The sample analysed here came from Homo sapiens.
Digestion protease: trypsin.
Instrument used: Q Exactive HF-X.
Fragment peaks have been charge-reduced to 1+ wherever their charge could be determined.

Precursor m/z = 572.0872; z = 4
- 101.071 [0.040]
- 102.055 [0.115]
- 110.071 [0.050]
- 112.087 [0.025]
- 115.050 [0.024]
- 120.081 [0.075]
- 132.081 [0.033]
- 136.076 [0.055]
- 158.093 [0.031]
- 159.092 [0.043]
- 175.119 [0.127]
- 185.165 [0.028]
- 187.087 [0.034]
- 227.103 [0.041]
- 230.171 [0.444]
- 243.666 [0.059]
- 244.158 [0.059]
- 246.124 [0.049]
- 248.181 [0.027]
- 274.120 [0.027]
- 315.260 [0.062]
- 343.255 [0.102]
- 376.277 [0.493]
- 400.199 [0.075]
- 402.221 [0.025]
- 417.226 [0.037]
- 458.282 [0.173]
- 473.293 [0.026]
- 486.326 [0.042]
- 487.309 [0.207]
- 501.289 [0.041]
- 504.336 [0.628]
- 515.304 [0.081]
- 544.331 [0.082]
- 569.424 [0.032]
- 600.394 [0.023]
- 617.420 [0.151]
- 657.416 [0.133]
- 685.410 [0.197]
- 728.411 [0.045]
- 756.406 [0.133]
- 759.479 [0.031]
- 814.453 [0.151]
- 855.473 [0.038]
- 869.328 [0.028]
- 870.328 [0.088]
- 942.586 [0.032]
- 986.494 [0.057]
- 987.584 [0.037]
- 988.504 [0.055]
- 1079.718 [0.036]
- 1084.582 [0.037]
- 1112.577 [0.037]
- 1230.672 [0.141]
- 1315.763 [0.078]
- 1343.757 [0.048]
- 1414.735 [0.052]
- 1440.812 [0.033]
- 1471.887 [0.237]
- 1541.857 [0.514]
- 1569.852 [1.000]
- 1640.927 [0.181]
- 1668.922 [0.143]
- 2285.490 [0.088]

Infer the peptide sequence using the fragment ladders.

Precursor m/z = 572.0872, charge = 4+, neutral mass = 2284.320 Da.

y ladder (C-terminus first), start = water + proton (19.018):
y1 376.277: +357.259 = K(+229.16)
y2 504.336: +128.059 = Q
y3 617.420: +113.084 = L/I
y 942.586: +325.166 = a gap, left open
y 1471.887: +529.301 = a gap, left open
Subtracting the last y ion from MH+: 813.44 = a gap, left open

b series, read from the N-terminus, starting from a proton (1.007):
b1 343.255: +342.248 = L/I with the terminal +229.16
b2 458.282: +115.027 = D
b3 515.304: +57.022 = G
b5 685.410: +170.106 = a gap that may be A + V, or G + L/I (this step gives no order)
b6 814.453: +129.043 = E
b 1230.672: +416.219 = a gap, left open
b 1343.757: +113.085 = L/I
b 1440.812: +97.055 = P
b 1569.852: +129.040 = E
b 1668.922: +99.070 = V
From: last b ion; to: whole peptide (MH+ - H2O); difference: 598.39 = a gap, left open

Reading, N- to C-terminus: [TMT6plex]-LDG<gap 170.106>E<gap 416.219>LPEVLQK[TMT6plex] (unresolved stretches are given as masses). L is written for L/I.

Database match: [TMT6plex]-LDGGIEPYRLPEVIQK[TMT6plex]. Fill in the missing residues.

Gap 170.106 -> GI (170.106)
Gap 416.219 -> PYR (416.217)
Calculated mass 2284.320 Da; observed 2284.320 Da.

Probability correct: 0.99
Marked peaks: 376.28 (y1), 504.34 (y2), 617.42 (y3), 942.59 (y6), 1471.89 (y10), 343.26 (b1), 458.28 (b2), 515.30 (b3), 685.41 (b5), 814.45 (b6), 1230.67 (b9), 1343.76 (b10), 1440.81 (b11), 1569.85 (b12), 1668.92 (b13), 486.33 (y2-18), 244.16 (y2-17^2+), 600.39 (y3-17), 315.26 (a1), 487.31 (a3), 657.42 (a5), 1315.76 (a10), 1541.86 (a12), 1640.93 (a13), 115.05 (internal-GG), 227.10 (internal-EP), 417.23 (internal-PYR), 756.41 (internal-PYRLPE), 101.07 (Imm-Q), 102.06 (Imm-E), 112.09 (Imm-R-17), 136.08 (Imm-Y), 230.17 (intact tag)